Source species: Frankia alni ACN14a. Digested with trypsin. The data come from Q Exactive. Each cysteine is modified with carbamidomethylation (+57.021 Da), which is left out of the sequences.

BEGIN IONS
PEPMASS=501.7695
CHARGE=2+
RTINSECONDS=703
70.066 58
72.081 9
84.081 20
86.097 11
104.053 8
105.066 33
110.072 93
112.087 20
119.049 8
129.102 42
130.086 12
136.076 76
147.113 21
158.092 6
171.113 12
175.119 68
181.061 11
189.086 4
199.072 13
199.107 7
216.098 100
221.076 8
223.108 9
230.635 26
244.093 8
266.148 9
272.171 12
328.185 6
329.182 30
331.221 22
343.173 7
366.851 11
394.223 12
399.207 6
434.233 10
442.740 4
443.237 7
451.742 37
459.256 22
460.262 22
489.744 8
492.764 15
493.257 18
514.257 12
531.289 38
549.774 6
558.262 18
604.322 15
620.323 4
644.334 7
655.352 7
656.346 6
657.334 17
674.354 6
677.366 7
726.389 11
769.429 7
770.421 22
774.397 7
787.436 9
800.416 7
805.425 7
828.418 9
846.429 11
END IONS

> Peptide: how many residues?
8 residues in total.

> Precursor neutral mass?
The value is 1001.524 Da, the product of (m/z − 1.00728) and 2.

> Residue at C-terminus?
R (arginine).

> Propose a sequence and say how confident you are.
SQLVDERR (prob. 0.99)

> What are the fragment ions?
72.081: Imm-V, 86.097: Imm-L/I, 112.087: Imm-R-NH3, 158.092: y1-NH3, 175.119: y1, 199.072: b2-NH3, 216.098: b2, 328.185: internal-LVD, 329.182: b3, 331.221: y2, 394.223: y6++, 443.237: y3-NH3, 460.262: y3, 492.764: precursor-H2O++, 493.257: precursor-NH3++, 558.262: y4-NH3, 656.346: y5-H2O, 657.334: y5-NH3, 674.354: y5, 769.429: y6-H2O, 770.421: y6-NH3, 787.436: y6, 828.418: b7